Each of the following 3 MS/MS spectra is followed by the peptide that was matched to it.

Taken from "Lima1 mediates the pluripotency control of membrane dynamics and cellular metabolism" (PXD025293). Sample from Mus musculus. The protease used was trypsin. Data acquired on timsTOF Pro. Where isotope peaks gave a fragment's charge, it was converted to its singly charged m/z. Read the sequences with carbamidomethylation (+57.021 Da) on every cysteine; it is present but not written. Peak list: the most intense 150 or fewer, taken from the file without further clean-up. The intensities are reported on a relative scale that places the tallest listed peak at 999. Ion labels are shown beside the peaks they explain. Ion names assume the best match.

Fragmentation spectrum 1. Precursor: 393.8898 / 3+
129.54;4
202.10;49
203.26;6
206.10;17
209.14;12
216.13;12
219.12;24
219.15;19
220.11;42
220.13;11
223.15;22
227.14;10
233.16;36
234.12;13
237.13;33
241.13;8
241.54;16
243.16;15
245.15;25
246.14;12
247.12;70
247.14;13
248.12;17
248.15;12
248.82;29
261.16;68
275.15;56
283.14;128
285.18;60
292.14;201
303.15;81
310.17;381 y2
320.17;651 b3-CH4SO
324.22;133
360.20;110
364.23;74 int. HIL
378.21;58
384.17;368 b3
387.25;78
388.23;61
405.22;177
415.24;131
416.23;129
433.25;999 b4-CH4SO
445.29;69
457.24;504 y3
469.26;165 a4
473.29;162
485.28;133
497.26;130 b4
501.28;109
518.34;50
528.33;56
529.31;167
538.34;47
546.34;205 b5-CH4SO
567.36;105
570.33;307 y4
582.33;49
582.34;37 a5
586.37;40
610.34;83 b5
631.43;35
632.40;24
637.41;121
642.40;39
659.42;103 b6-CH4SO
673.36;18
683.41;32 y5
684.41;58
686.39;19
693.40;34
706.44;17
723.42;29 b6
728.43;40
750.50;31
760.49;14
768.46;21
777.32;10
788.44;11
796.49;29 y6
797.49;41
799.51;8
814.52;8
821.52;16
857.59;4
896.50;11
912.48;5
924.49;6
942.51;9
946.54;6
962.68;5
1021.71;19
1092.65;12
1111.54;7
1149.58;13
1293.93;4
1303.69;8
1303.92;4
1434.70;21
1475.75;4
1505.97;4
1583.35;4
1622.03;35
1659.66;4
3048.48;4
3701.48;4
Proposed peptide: M[Oxidation]VHILLFYK - confident
Molecular formula: C58H90N12O12S
Precursor error: -3.9 ppm
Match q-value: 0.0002

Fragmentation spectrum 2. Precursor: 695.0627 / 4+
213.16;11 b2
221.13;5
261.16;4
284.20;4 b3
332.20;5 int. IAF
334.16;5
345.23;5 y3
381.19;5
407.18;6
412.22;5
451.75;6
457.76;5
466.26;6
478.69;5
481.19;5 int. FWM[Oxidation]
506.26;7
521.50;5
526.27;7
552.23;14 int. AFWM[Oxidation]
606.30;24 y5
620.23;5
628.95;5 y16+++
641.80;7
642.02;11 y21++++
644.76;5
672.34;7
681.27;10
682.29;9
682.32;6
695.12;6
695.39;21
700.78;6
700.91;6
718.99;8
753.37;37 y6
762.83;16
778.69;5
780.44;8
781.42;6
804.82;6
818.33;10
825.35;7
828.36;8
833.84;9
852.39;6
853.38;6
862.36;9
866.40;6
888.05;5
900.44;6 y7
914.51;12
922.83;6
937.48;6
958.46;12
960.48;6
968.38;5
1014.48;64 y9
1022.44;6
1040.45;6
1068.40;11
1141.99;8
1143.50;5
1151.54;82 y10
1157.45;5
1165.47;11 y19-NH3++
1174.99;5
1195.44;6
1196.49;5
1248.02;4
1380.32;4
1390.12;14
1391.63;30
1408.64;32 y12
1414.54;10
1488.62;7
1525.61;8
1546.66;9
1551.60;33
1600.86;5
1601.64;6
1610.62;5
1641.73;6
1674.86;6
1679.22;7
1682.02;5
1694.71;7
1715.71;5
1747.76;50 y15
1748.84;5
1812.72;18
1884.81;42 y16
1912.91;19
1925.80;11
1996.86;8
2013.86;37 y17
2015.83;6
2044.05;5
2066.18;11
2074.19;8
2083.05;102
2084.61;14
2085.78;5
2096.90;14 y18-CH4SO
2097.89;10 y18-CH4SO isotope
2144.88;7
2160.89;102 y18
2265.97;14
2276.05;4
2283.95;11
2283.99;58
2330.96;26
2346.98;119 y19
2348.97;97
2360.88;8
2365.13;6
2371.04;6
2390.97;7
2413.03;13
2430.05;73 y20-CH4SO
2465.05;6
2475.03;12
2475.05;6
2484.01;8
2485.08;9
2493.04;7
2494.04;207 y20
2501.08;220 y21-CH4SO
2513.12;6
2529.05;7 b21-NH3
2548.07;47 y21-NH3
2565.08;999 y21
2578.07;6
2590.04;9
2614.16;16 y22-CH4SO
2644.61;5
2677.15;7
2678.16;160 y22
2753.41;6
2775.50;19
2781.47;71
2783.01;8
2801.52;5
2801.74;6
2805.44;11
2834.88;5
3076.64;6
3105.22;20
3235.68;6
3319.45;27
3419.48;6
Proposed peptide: VIAFWM[Oxidation]EHSHDQEHGGFFTCLGR - confident
Molecular formula: C124H173N35O35S2
Precursor error: -2.1 ppm
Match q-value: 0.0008

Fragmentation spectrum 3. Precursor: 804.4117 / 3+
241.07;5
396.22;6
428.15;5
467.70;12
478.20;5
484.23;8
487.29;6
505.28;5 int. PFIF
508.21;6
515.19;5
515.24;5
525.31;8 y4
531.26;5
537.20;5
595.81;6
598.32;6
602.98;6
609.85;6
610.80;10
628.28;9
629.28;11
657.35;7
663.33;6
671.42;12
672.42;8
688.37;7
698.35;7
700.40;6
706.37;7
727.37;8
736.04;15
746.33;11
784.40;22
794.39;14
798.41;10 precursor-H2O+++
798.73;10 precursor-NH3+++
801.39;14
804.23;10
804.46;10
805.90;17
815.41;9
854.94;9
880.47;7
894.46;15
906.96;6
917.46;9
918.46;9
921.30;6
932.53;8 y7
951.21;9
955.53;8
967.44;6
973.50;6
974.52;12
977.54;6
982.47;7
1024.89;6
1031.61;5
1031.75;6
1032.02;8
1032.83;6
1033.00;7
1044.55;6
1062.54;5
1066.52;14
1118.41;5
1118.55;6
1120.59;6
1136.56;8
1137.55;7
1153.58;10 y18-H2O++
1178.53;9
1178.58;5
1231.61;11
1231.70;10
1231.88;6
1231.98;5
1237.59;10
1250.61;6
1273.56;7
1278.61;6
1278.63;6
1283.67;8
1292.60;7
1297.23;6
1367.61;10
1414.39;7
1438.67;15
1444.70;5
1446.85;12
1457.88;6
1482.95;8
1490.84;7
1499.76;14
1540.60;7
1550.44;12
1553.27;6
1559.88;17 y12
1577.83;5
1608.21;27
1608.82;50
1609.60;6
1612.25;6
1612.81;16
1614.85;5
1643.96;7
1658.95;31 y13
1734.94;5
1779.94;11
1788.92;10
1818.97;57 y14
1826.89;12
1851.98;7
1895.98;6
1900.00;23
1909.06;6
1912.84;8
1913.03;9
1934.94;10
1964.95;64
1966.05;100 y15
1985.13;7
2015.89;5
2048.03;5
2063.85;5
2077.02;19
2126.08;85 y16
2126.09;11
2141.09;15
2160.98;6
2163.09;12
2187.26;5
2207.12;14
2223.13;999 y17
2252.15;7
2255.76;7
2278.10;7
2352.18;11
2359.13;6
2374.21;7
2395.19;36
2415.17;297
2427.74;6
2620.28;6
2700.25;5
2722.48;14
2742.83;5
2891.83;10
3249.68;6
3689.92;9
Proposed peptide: STPCFCVNRPFIFFIQHIK - probable
Molecular formula: C113H167N29O26S2
Precursor error: +2.2 ppm
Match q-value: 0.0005